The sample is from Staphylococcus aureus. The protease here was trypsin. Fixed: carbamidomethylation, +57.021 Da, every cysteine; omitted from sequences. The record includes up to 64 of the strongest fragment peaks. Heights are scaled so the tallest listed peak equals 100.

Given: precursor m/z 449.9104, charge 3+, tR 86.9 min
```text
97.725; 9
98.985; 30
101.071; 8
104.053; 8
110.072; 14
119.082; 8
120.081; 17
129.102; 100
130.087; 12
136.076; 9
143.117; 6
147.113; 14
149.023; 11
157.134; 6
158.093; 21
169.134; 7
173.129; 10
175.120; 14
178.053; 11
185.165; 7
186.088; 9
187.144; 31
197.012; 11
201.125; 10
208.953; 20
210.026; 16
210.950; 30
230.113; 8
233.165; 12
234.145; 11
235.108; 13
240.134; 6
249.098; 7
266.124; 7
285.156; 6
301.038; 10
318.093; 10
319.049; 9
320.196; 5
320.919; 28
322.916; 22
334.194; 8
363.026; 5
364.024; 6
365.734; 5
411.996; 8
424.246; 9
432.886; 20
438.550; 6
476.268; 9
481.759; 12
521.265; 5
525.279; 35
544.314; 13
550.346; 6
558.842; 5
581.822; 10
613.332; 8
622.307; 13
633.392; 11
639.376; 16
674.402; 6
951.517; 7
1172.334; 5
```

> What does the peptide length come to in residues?
Number of residues: 13.

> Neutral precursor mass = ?
1346.709 Da, found by subtracting 1.00728 from the m/z and multiplying the difference by 3.

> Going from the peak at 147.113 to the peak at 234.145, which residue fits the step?
Gap 87.032: serine (S), residue mass 87.032.

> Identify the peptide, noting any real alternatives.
{"NALSDDVTKGLSK": "firm, 99%"}

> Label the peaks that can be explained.
y1-H2O: 129.102
y1-NH3: 130.087
y1: 147.113
a2: 158.093
b2: 186.088
y2: 234.145
y8²⁺: 424.246
y9²⁺: 481.759
y10²⁺: 525.279
y11²⁺: 581.822
y6: 633.392